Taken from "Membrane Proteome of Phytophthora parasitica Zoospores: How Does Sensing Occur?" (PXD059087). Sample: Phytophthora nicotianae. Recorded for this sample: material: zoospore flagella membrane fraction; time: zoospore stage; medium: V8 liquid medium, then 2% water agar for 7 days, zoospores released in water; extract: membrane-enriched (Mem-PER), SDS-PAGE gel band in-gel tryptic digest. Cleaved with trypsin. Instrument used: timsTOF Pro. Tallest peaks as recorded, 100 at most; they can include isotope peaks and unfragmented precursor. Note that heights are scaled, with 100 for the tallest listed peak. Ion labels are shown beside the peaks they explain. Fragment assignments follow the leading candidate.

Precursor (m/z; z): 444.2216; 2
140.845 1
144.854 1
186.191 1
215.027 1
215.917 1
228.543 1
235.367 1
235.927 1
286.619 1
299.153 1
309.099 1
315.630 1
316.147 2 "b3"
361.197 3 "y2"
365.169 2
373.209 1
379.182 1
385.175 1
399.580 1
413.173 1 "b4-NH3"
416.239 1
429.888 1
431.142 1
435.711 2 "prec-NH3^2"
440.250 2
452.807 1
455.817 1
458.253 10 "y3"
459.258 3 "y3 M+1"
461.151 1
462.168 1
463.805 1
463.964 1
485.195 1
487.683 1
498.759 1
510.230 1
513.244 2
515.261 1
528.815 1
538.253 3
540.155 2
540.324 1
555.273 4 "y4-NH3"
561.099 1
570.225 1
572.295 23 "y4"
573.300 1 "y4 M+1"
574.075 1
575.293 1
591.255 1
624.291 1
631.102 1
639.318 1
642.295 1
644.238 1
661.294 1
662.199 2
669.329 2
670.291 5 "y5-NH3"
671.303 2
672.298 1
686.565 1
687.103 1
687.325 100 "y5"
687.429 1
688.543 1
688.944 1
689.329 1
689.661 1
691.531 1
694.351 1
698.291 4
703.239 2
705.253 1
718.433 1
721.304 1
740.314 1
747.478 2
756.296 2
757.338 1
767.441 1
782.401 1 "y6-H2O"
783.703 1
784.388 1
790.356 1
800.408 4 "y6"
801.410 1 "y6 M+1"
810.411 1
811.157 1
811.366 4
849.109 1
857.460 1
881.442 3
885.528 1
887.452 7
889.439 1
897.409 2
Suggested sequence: SLDNPWR (prob. 0.99)
Chemical formula: C39H58N12O12
Calculated mass: 886.4297 Da
Share of listed intensity explained: 65%
Observed mass: 886.429 Da
Residues whose order the peaks leave open: W6-R7